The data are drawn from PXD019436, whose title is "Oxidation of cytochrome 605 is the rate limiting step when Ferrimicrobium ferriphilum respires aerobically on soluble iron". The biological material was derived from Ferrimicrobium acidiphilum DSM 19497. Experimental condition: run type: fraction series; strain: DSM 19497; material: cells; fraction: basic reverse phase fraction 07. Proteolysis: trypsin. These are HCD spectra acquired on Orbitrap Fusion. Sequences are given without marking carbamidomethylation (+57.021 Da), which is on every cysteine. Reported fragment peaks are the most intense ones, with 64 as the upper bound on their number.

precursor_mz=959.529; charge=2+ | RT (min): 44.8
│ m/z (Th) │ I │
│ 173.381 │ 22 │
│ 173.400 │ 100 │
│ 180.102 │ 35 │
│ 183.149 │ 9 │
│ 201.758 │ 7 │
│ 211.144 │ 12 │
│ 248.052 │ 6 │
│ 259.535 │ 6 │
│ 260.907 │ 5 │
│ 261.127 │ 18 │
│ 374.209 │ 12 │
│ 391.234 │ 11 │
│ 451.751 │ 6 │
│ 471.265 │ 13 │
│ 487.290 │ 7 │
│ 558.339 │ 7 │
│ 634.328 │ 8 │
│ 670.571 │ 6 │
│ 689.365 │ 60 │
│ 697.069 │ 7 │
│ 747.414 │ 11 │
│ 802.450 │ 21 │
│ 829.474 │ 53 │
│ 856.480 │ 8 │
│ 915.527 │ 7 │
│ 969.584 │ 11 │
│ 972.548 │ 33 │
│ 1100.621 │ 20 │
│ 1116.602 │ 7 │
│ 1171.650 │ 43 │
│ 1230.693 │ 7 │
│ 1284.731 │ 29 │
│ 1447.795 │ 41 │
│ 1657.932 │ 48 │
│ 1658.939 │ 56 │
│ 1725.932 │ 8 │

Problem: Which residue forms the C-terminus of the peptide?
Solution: Lysine (K)

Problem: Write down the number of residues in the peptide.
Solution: The peptide has 17 residues.

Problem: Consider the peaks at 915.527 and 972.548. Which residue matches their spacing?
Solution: The observed gap, 57.021, agrees with the residue mass of glycine (G), 57.021.

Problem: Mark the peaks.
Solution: [(689.365, "y6"), (1658.939, "y15 M+1"), (829.474, "y15++"), (1657.932, "y15"), (1171.650, "y11"), (1447.795, "y13"), (972.548, "y9"), (1284.731, "y12"), (802.450, "y7"), (1100.621, "y10"), (261.127, "b2"), (471.265, "b4"), (211.144, "int. PI"), (374.209, "y3-NH3"), (747.414, "b6"), (391.234, "y3"), (183.149, "int. PI-CO"), (634.328, "b5"), (487.290, "int. PIYL"), (1116.602, "b10"), (915.527, "y8")]

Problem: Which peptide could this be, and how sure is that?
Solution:
1. LM[+15.9949]PIYLAQGLLPSNPFK (prob. 99%)